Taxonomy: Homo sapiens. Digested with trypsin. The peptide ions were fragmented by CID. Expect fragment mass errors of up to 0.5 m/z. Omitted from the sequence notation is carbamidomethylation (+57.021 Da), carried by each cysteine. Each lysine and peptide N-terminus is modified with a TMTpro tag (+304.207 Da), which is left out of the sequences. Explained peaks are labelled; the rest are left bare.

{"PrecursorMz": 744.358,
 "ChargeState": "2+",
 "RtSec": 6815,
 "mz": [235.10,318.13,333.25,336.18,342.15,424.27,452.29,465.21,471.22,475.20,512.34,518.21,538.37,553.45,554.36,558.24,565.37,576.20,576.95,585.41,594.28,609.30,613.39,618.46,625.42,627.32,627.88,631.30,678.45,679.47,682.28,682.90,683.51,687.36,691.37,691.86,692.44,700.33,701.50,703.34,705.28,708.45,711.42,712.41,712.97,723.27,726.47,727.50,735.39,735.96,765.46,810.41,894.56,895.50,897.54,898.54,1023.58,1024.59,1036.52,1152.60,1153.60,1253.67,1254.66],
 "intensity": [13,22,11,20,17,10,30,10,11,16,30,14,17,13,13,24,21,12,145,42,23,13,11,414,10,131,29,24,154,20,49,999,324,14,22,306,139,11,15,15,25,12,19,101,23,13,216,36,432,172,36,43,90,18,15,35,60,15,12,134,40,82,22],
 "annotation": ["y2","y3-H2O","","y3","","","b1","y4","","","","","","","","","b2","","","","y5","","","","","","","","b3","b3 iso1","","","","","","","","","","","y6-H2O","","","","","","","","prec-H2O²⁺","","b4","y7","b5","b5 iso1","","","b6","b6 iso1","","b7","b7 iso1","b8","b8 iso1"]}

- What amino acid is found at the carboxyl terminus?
  S (serine).

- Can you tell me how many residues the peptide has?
  Residues: 10.

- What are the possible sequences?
  M(+15.99)LLSEEETES, probability 99%

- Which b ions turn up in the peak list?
  b1, b2, b3, b4, b5, b6, b7 and b8.

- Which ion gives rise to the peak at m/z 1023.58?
  The ion observed at m/z 1023.58 is b6. It represents the first 6 residues (MLLSEE), charge 1+.